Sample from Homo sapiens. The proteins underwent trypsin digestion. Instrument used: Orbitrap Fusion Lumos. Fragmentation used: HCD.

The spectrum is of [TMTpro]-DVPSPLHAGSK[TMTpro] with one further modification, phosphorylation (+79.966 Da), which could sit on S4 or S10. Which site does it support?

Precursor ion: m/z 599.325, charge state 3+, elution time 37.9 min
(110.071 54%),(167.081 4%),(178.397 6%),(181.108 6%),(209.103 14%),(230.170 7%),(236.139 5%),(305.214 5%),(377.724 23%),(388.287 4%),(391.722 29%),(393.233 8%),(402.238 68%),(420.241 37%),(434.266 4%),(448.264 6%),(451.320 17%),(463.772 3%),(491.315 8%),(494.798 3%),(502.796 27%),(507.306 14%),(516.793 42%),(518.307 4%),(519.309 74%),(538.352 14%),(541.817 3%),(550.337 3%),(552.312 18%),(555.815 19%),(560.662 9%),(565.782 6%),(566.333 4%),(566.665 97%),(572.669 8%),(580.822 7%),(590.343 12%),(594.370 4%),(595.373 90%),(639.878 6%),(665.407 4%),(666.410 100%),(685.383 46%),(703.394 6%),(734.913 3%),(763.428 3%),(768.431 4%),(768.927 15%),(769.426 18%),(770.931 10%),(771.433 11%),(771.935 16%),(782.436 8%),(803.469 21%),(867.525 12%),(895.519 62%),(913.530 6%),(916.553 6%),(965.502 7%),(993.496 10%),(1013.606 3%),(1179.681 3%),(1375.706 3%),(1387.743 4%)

Site = S4; peptide = [TMTpro]-DVPS[Phospho]PLHAGSK[TMTpro]. With the modification on S4 there is a fit to y5^2 at 402.238, y3 at 595.373 and y4 at 666.410; with it on S10 there is not.

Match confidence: 99%
Peak labels:
110.071,H immonium
181.108,internal HA-CO
209.103,internal HA
305.214,cleaved tag
393.233,y5-H2O^2
402.238,y5^2
420.241,b1
451.320,y1
491.315,a2
507.306,y7^2
516.793,b7-H3PO4^2
519.309,b2
538.352,y2
541.817,y8-H3PO4^2
552.312,b8-H3PO4^2
565.782,b7^2
566.665,p-H3PO4^3
580.822,b9-H3PO4^2
590.343,y9-H3PO4^2
595.373,y3
639.878,y10-H3PO4^2
666.410,y4
685.383,b4-H3PO4
782.436,b5-H3PO4
803.469,y5
895.519,b6-H3PO4
916.553,y6
965.502,a6
993.496,b6
1013.606,y7
1179.681,y9-H3PO4